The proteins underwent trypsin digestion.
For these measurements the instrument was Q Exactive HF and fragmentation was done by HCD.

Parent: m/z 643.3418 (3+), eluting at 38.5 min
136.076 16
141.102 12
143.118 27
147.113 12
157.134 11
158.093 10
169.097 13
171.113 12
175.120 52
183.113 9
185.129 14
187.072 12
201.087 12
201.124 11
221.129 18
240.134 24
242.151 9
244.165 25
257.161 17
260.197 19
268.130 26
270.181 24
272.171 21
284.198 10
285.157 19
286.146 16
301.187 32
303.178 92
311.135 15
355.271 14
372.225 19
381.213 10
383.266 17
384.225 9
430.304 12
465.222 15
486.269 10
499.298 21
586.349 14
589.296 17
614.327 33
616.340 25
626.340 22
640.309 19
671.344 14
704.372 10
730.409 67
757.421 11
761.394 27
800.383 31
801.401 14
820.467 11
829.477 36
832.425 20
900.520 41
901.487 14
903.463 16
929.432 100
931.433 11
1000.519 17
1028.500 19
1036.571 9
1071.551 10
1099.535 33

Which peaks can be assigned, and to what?
147.113 y1 +K, 244.165 y2 +P, 301.187 y3 +G, 372.225 y4 +A, 586.349 y6 +TL, 730.409 y8 +SG, 829.477 y9 +V, 900.520 y10 +A, 158.093 b3++ +RGT, 499.298 b5 +LA, 614.327 b6 +D, 671.344 b7 +G, 800.383 b8 +E, 929.432 b9 +E, 465.222 b9++, 1028.500 b10 +V, 1099.535 b11 +A, 242.151 int LAG, 270.181 int VAV

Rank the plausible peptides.
1. RGTLADGEEVAVSGTLAGPK	confident

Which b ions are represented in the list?
b3, b5, b6, b7, b8, b9, b10 and b11.

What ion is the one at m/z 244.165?
Peak at m/z 244.165, assigned y2: the last 2 residues (PK), charge 1+.

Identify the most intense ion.
m/z 929.432 is due to b9, that is, the first 9 residues (RGTLADGEE), charge 1+.